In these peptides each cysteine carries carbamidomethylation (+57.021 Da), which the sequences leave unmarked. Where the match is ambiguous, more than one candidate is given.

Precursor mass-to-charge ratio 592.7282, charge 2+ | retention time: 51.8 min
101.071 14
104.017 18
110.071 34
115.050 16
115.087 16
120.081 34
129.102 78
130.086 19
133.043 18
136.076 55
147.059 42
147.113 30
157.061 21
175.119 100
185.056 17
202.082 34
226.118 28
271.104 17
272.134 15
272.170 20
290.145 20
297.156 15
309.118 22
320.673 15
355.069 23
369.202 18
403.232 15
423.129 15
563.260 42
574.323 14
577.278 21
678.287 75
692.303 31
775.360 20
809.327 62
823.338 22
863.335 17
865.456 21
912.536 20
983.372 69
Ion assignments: none
Candidate peptides: no confident match
Measured neutral mass: 1183.442 Da

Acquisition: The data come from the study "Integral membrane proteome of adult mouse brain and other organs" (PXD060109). The biological source of the sample is Mus musculus. Experimental condition: genotype: wild type; material: intestine; extract: integral membrane fraction (carbonate-extracted); time: adult. The sample was digested using trypsin.